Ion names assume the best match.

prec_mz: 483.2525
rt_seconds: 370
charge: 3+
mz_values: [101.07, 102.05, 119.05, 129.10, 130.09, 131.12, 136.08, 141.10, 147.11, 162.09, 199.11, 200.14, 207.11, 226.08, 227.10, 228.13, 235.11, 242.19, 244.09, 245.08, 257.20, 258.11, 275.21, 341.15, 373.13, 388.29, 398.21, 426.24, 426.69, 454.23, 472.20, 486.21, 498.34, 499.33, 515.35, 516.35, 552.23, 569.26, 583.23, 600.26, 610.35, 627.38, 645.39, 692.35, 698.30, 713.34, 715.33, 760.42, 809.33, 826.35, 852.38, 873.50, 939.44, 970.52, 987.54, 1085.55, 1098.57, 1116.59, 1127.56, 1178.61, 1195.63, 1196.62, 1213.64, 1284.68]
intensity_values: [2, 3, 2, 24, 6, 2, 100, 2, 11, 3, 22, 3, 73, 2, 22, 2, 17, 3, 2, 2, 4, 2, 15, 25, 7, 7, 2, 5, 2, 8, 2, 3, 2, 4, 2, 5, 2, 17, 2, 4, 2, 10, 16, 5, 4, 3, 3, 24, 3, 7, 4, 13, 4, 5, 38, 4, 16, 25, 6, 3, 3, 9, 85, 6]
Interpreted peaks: y1 +K (147.11) | y2 +K (275.21) | y3 +I (388.29) | y4 +Q (516.35) | y5 +E (645.39) | y6 +D (760.42) | y7 +L (873.50) | y8 +N (987.54) | y9 +E (1116.59) | y10 +P (1213.64) | y11 +A (1284.68) | b2 +YA (235.11) | y1-H2O (129.10) | y1-NH3 (130.09) | y2-H2O (257.20) | y4-H2O (498.34) | y5-H2O (627.38) | y8-NH3 (970.52) | y9-H2O (1098.57) | y10-H2O (1195.63) | y10-NH3 (1196.62) | a2 (207.11) | internal-PE-CO (199.11) | internal-NL-CO (200.14) | internal-EN-H2O (226.08) | internal-PE (227.10) | internal-NL (228.13) | internal-IK (242.19) | internal-EN (244.09) | internal-DE (245.08) | internal-EQ (258.11) | internal-PEN (341.15) | internal-DEQ (373.13) | internal-ENLD (472.20) | internal-PENLD (569.26) | internal-PENLDE (698.30) | Imm-Q (101.07) | Imm-E (102.05) | Imm-Y (136.08)
Peptide: YAPENLDEQIKK - 99%
Modified residues: none
Formula: C64H102N16O22
Theoretical neutral mass: 1446.7355 Da
Precursor error: +0.1 ppm
Matched intensity: 88%
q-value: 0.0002
Neutral mass: 1446.736 Da
Stretches of unproven order: none

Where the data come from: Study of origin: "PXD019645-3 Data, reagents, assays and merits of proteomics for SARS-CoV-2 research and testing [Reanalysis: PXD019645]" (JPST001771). Proteins were proteolysed with trypsin. The experiment used Orbitrap Fusion Lumos as its mass spectrometer.